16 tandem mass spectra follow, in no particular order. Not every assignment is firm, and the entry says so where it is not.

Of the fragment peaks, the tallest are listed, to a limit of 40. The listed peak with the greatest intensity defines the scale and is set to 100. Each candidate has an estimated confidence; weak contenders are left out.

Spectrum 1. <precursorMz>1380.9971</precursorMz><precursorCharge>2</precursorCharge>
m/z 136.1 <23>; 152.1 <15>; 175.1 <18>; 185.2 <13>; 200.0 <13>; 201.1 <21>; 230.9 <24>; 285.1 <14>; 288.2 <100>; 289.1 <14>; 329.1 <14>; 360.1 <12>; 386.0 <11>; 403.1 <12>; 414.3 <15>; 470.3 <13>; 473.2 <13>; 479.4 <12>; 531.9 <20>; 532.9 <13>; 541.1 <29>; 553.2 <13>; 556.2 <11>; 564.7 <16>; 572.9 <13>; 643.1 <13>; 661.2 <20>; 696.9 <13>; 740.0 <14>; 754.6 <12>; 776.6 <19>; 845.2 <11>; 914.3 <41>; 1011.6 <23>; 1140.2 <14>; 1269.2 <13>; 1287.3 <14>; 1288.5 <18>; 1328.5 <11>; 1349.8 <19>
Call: none found

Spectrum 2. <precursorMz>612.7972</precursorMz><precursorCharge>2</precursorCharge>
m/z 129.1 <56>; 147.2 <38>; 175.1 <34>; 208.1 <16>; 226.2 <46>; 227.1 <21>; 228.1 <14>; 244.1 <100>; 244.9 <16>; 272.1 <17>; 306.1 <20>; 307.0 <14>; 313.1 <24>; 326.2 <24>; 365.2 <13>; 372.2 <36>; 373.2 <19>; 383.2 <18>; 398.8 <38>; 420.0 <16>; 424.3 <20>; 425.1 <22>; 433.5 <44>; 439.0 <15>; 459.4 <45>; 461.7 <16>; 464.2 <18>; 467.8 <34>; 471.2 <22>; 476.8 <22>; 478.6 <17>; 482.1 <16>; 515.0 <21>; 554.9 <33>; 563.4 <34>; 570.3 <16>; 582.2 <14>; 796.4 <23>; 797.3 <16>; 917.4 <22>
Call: SSSS[Phospho]PEVVKPK (prob. 0.95)
PTMs: phosphorylation on S4
Peaks accounted for: 147.2 = y1, 244.1 = y2, 372.2 = y3, 471.2 = y4, 570.3 = y5, 796.4 = y7, 398.8 = y7²⁺, 175.1 = b2, 129.1 = y1-H2O, 226.2 = y2-H2O, 476.8 = y9-H3PO4²⁺, 563.4 = precursor-H3PO4²⁺

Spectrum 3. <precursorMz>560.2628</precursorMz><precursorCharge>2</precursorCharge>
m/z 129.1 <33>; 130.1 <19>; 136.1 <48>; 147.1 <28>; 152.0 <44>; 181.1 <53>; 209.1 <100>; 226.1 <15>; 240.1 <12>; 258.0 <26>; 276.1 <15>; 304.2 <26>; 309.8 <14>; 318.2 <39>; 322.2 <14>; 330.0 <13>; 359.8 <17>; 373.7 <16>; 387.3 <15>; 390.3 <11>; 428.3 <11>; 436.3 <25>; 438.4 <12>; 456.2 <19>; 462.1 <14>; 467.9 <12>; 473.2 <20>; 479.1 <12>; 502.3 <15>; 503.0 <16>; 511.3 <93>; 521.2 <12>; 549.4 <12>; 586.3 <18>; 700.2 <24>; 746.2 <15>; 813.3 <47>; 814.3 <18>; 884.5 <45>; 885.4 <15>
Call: HALNLS[Phospho]QEK (prob. 0.99)
PTMs: phosphorylation on S6
Peaks accounted for: 147.1 = y1, 276.1 = y2, 456.2 = y7²⁺, 209.1 = b2, 322.2 = b3, 436.3 = b4, 549.4 = b5, 129.1 = y1-H2O, 387.3 = y3-NH3, 473.2 = y4-H3PO4, 586.3 = y5-H3PO4, 700.2 = y6-H3PO4, 813.3 = y7-H3PO4, 884.5 = y8-H3PO4, 304.2 = b3-H2O, 309.8 = b6-H3PO4²⁺, 746.2 = b7-H3PO4, 373.7 = b7-H3PO4²⁺, 438.4 = b8-H3PO4²⁺, 181.1 = a2, 511.3 = precursor-H3PO4²⁺, 814.3 = y7-H3PO4 13C, 885.4 = y8-H3PO4 13C

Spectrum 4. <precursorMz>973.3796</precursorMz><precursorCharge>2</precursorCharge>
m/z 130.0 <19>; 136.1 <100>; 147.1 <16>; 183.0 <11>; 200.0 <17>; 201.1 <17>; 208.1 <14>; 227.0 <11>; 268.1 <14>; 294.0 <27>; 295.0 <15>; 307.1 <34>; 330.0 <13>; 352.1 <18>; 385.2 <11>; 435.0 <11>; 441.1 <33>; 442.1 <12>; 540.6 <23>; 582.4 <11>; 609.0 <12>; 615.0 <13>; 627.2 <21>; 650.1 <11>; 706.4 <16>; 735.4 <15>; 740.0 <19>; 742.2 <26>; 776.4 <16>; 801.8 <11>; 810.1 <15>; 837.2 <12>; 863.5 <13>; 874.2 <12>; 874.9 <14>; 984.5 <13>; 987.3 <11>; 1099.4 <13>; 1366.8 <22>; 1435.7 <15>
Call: AQPS[Phospho]S[Phospho]SEDELDSVFFK (prob. 0.40) / AQPSS[Phospho]S[Phospho]EDELDSVFFK (prob. 0.30) / AQPS[Phospho]SS[Phospho]EDELDSVFFK (prob. 0.25)
The peaks do not settle the modification site.
Peaks accounted for, assuming the first: 147.1 = y1, 294.0 = y2, 441.1 = y3, 627.2 = y5, 742.2 = y6, 984.5 = y8, 1099.4 = y9, 615.0 = y10²⁺, 874.2 = y14²⁺, 200.0 = b2, 130.0 = y1-NH3, 776.4 = y13-H3PO4²⁺, 183.0 = b2-NH3, 442.1 = y3 13C

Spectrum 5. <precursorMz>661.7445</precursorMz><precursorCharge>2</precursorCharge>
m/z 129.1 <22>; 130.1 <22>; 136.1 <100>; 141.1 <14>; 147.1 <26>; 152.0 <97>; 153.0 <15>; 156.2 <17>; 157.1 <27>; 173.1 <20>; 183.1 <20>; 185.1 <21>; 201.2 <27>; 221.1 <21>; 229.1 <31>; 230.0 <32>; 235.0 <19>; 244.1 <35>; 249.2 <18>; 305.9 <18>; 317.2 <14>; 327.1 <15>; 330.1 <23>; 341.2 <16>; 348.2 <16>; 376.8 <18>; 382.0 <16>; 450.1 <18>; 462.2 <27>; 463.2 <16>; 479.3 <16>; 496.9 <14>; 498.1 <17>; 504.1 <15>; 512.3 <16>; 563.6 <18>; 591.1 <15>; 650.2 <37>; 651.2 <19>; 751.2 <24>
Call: no reliable match

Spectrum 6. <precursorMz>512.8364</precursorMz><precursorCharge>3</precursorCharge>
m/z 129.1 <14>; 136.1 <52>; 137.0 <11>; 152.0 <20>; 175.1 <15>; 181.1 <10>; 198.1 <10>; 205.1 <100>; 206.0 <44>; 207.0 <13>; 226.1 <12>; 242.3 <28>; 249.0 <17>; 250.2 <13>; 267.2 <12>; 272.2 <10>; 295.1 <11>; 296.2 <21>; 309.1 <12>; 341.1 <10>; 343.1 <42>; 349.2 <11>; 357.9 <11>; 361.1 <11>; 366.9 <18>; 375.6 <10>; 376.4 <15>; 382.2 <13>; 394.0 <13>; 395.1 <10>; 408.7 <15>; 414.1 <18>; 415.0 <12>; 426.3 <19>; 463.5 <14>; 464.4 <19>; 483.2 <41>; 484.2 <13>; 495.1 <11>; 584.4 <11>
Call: S[Phospho]QS[Phospho]KS[Phospho]PTGT[Phospho]PAR (prob. 0.85) / S[Phospho]QSKS[Phospho]PT[Phospho]GT[Phospho]PAR (prob. 0.10)
The peaks do not settle the modification site.
PTMs: phosphorylation on S1, phosphorylation on S3, phosphorylation on S5 and phosphorylation on T9
Peaks accounted for, assuming the first: 175.1 = y1, 343.1 = y3, 426.3 = y4-H3PO4, 483.2 = y5-H3PO4, 584.4 = y6-H3PO4, 198.1 = b2-H3PO4, 296.2 = b2 or b4²⁺, 484.2 = y5-H3PO4 13C

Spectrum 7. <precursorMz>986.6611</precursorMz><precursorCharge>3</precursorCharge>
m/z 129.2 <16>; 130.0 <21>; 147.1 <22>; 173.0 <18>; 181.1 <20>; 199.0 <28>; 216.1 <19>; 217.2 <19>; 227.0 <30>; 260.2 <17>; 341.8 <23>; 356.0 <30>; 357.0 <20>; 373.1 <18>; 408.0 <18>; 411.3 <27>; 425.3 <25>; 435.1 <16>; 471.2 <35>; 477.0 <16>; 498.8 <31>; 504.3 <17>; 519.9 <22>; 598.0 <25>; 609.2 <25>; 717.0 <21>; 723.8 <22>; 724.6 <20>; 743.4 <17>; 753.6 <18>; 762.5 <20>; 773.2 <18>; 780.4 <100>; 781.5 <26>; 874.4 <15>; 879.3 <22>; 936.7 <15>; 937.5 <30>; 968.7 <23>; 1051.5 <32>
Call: unknown

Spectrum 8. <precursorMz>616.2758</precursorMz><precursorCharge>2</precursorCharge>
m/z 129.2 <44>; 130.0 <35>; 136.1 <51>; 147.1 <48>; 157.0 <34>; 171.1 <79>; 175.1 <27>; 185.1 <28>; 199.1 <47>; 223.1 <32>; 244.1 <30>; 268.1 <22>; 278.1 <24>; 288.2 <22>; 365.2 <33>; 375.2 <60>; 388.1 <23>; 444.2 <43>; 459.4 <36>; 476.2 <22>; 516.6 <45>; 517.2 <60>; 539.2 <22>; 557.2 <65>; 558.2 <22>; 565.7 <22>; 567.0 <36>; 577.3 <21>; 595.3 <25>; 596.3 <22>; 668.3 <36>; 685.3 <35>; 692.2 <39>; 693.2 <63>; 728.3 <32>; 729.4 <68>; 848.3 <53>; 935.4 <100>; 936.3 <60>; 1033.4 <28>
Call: TPSYQLS[Phospho]PMK (prob. 0.99)
PTMs: phosphorylation on S7
Peaks accounted for: 147.1 = y1, 278.1 = y2, 375.2 = y3, 1033.4 = y8, 565.7 = y9²⁺, 199.1 = b2, 577.3 = b5, 129.2 = y1-H2O, 444.2 = y4-H3PO4, 557.2 = y5-H3PO4, 685.3 = y6-H3PO4, 848.3 = y7-H3PO4, 935.4 = y8-H3PO4, 268.1 = b3-H2O, 171.1 = a2, 567.0 = precursor-H3PO4²⁺, 136.1 = imm. Y, 558.2 = y5-H3PO4 13C, 936.3 = y8-H3PO4 13C

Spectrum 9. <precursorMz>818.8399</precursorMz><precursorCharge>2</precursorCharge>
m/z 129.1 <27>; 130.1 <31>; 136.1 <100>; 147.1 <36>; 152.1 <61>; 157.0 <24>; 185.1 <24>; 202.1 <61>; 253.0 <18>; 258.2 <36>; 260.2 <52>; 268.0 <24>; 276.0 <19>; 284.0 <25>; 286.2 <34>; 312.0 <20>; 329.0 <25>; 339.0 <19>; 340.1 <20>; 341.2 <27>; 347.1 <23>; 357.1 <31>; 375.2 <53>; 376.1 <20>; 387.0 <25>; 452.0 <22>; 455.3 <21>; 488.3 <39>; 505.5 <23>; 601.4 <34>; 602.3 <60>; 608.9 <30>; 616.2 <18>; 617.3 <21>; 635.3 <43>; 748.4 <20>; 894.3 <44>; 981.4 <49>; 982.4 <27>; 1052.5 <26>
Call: SNSS[Phospho]EASSGDFLDLK (prob. 0.80) / SNS[Phospho]SEASSGDFLDLK (prob. 0.10)
The peaks do not settle the modification site.
Peaks accounted for, assuming the first: 147.1 = y1, 260.2 = y2, 375.2 = y3, 488.3 = y4, 635.3 = y5, 894.3 = y8, 981.4 = y9, 1052.5 = y10, 202.1 = b2, 129.1 = y1-H2O, 130.1 = y1-NH3, 617.3 = y5-H2O, 185.1 = b2-NH3, 982.4 = y9 13C

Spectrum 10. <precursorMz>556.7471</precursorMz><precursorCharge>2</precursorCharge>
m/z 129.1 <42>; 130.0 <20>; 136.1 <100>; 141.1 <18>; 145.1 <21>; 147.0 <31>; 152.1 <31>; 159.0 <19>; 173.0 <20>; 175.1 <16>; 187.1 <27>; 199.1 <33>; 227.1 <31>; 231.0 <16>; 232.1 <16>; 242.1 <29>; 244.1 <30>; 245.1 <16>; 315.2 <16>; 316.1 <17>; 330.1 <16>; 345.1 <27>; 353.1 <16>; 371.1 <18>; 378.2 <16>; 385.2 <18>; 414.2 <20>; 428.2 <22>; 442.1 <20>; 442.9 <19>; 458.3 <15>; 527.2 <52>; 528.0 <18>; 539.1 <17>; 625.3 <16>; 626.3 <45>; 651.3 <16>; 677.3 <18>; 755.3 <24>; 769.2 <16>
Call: DGSEVLS[Phospho]PTK (prob. 0.98)
PTMs: phosphorylation on S7
Peaks accounted for: 147.0 = y1, 345.1 = y3, 625.3 = y5, 173.0 = b2, 129.1 = y1-H2O, 231.0 = y2-NH3, 414.2 = y4-H3PO4, 527.2 = y5-H3PO4, 626.3 = y6-H3PO4, 755.3 = y7-H3PO4, 242.1 = b3-H2O, 371.1 = b4-H2O, 145.1 = a2, 232.1 = a3, 528.0 = y5-H3PO4 13C

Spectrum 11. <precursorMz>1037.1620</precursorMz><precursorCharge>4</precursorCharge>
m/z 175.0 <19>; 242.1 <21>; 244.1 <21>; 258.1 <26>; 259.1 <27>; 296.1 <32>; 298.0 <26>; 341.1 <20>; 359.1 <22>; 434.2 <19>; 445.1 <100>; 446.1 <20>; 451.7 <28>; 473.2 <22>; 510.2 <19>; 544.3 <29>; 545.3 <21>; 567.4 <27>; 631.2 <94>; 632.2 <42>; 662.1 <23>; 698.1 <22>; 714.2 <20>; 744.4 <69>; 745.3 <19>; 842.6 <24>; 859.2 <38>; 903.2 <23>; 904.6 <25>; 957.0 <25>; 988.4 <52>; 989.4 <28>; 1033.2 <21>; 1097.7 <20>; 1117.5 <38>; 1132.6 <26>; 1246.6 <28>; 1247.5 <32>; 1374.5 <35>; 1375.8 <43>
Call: no peptide assigned

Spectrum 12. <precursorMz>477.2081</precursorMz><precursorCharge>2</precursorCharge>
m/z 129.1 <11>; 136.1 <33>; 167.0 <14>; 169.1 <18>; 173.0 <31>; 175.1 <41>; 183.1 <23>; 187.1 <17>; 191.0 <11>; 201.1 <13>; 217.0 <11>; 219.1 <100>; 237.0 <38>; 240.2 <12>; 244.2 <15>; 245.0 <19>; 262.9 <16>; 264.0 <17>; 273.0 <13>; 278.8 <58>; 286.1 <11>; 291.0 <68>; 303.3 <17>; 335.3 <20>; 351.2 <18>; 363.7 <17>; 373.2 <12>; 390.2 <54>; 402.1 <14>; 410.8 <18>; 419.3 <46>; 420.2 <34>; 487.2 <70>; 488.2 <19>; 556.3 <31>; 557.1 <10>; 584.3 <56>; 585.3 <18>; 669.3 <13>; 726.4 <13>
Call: EGLS[Phospho]PSQR (prob. 0.99)
PTMs: phosphorylation on S4
Peaks accounted for: 175.1 = y1, 303.3 = y2, 390.2 = y3, 487.2 = y4, 244.2 = y4²⁺, 187.1 = b2, 286.1 = y2-NH3, 373.2 = y3-NH3, 556.3 = y5-H3PO4, 278.8 = y5-H3PO4²⁺, 669.3 = y6-H3PO4, 335.3 = y6-H3PO4²⁺, 726.4 = y7-H3PO4, 363.7 = y7-H3PO4²⁺, 169.1 = b2-H2O, 488.2 = y4 13C, 557.1 = y5-H3PO4 13C

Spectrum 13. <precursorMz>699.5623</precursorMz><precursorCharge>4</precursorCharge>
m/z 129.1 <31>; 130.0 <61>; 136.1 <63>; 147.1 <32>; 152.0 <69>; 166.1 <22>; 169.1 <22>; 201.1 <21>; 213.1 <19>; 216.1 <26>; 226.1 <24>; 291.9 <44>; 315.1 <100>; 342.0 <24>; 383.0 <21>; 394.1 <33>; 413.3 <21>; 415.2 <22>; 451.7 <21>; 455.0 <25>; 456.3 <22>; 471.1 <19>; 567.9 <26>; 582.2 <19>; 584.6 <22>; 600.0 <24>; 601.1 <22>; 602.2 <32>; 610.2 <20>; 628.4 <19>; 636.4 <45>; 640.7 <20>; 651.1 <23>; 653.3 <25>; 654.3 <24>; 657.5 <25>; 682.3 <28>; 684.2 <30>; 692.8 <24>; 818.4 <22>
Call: not identified

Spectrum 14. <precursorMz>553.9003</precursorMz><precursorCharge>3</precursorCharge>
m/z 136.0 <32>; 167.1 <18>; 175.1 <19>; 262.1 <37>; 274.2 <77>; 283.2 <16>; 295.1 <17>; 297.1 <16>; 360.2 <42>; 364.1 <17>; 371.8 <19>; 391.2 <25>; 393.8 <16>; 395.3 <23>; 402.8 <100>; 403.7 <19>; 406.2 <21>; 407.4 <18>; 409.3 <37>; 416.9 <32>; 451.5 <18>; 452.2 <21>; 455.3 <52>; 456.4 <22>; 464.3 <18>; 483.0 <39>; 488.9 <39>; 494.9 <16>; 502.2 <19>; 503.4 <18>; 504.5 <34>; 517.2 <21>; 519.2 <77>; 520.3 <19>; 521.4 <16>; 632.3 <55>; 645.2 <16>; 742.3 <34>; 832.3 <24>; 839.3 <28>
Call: RTHS[Phospho]EGS[Phospho]LLQESR (prob. 0.90) / RT[Phospho]HSEGS[Phospho]LLQESR (prob. 0.05)
The peaks do not settle the modification site.
PTMs: phosphorylation on S4 and phosphorylation on S7
Peaks accounted for, assuming the first: 175.1 = y1, 262.1 = y2, 391.2 = y3, 519.2 = y4, 632.3 = y5, 395.3 = b3, 297.1 = b5-H3PO4²⁺, 409.3 = b7-H3PO4²⁺, 502.2 = y4-NH3 or y12³⁺, 520.3 = y4 13C

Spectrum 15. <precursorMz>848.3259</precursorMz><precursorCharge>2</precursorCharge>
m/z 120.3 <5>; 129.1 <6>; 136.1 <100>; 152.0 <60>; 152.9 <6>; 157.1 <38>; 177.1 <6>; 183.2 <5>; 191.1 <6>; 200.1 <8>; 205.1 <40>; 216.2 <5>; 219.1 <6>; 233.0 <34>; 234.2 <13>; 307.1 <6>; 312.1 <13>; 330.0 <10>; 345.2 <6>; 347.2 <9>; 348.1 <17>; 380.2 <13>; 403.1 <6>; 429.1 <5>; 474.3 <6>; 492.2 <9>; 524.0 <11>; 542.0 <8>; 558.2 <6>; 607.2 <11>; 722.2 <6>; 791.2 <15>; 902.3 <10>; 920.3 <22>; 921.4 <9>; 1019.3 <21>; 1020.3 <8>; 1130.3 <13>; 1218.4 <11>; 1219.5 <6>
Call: TMFAQVES[Phospho]DDEESK (prob. 0.99)
PTMs: phosphorylation on S8
Peaks accounted for: 234.2 = y2, 492.2 = y4, 607.2 = y5, 722.2 = y6, 233.0 = b2, 380.2 = b3, 129.1 = y1-H2O, 216.2 = y2-H2O, 345.2 = y3-H2O, 474.3 = y4-H2O, 791.2 = y7-H3PO4, 920.3 = y8-H3PO4, 1019.3 = y9-H3PO4, 1218.4 = y11-H3PO4, 205.1 = a2, 921.4 = y8-H3PO4 13C, 1020.3 = y9-H3PO4 13C, 1219.5 = y11-H3PO4 13C

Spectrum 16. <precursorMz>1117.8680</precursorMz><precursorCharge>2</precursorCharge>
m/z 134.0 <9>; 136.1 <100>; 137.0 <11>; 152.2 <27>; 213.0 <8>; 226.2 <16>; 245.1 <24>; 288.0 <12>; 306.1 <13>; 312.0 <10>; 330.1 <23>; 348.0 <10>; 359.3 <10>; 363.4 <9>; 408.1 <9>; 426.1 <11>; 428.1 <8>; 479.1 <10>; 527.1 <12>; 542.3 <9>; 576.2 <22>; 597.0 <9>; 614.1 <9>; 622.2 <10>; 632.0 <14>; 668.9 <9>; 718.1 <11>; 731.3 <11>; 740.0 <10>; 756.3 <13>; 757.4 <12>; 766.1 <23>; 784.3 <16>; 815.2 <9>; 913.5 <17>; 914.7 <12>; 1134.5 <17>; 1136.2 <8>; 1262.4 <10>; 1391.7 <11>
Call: not identified

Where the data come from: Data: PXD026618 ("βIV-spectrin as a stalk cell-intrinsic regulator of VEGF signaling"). Material from Mus musculus was analysed. Mass spectrometer: Orbitrap Fusion Lumos. Low-resolution MS/MS; allow 0.5 m/z on fragment masses.